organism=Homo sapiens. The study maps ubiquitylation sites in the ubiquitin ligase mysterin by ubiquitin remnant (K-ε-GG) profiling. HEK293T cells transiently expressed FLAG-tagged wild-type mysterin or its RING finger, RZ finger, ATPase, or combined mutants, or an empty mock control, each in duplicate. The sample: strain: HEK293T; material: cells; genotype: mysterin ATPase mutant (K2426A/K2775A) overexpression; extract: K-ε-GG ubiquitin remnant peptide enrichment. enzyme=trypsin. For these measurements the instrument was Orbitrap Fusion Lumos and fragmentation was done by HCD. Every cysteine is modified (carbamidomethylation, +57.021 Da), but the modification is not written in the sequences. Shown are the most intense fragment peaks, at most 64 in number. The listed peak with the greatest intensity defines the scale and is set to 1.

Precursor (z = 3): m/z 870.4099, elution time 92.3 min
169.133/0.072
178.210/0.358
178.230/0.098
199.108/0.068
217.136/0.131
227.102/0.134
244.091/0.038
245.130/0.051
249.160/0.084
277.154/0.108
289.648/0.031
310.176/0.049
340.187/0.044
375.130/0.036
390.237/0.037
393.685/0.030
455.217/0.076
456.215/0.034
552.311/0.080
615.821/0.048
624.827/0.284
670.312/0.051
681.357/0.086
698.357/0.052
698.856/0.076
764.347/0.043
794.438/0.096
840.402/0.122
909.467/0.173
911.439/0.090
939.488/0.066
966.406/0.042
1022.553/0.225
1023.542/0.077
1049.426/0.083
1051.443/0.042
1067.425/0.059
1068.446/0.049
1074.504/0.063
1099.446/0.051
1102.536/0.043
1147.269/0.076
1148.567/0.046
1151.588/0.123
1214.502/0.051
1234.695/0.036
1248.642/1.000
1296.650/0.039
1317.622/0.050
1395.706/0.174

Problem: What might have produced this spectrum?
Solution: IMQDFESDTFFPEIDLEK[GG]YK, 98%

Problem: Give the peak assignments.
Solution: 199.108 (int(PE-CO)), 217.136 (a2), 227.102 (int(PE)), 244.091 (int(QD)), 245.130 (b2), 310.176 (y2), 340.187 (int(PEI)), 375.130 (int(MQD)), 552.311 (y3), 615.821 (y9-H2O^2), 624.827 (y9^2), 681.357 (y4), 698.357 (y10^2), 698.856 (y10^2 13C), 794.438 (y5), 909.467 (y6), 1022.553 (y7), 1049.426 (b9-H2O), 1067.425 (b9), 1151.588 (y8), 1214.502 (b10), 1248.642 (y9), 1395.706 (y10)